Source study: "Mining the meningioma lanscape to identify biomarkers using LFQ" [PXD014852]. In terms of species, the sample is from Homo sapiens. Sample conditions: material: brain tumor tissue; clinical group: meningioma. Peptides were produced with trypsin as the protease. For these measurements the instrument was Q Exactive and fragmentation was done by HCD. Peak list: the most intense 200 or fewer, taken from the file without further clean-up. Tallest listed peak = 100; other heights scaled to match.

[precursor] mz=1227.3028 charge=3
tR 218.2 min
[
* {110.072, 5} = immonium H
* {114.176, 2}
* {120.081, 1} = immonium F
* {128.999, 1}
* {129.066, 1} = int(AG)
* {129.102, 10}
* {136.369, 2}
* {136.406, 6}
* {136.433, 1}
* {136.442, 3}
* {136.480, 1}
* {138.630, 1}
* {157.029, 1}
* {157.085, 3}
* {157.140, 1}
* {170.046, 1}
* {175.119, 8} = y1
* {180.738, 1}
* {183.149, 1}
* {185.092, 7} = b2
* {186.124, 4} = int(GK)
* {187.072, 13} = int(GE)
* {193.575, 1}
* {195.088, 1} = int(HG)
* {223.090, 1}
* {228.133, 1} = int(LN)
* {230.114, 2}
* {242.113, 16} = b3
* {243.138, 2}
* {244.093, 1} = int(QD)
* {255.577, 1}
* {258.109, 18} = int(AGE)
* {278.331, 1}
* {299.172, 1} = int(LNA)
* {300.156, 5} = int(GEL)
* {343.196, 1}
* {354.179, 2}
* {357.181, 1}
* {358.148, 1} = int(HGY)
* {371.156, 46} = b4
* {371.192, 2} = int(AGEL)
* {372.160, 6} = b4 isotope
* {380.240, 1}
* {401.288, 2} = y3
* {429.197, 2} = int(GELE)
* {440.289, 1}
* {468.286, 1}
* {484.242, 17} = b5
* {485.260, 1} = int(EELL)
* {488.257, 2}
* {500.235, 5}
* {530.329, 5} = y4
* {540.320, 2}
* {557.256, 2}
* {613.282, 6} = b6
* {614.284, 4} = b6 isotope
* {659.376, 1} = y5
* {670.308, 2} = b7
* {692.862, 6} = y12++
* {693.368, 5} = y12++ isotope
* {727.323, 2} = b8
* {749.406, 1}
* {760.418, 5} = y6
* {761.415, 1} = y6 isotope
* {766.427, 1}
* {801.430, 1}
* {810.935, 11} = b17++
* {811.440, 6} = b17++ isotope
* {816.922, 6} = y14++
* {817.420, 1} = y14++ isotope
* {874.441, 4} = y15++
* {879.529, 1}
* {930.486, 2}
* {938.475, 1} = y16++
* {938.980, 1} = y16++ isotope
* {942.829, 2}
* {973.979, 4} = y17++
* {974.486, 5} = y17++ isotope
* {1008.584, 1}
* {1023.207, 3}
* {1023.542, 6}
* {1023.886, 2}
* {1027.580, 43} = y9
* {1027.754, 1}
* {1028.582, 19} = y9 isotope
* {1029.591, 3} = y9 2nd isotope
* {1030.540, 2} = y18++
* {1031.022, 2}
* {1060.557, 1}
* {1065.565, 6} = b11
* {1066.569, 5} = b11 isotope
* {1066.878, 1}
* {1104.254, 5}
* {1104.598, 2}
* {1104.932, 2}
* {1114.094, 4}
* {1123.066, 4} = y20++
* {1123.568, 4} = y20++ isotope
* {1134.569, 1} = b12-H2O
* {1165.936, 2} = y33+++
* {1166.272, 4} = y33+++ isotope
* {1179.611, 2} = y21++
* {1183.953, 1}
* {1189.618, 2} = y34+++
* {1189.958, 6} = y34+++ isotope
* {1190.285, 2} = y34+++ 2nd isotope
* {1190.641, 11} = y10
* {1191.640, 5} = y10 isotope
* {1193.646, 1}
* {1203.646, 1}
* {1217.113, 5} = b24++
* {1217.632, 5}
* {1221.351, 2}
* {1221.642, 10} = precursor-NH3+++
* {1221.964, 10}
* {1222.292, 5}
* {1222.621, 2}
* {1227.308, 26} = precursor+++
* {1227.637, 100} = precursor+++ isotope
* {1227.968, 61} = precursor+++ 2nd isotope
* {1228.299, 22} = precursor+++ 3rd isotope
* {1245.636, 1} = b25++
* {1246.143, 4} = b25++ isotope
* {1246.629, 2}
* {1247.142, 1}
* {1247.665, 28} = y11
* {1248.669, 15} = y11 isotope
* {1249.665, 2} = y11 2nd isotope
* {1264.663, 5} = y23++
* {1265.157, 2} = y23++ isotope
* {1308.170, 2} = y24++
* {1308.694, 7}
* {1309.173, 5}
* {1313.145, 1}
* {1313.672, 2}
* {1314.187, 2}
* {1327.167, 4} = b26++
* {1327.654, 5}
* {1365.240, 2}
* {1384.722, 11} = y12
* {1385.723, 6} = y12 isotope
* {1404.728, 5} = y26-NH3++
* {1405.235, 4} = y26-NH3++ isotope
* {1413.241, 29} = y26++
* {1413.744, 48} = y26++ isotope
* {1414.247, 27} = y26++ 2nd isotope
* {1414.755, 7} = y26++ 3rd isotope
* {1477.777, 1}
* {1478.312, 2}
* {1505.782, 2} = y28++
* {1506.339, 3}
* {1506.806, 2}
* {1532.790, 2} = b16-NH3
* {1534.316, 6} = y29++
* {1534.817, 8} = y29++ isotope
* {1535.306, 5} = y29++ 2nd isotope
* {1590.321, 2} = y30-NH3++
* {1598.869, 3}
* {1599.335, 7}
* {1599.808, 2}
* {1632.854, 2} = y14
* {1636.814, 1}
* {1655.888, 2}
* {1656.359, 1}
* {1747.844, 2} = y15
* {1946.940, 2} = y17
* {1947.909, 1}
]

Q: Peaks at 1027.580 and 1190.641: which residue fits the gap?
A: The gap amounts to 163.061; the matching residue is tyrosine (Y) at residue mass 163.063.

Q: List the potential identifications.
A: [Acetyl]-AAGELEGGKPLSGLLNALAQDTFHGYPGITEELLR (99%)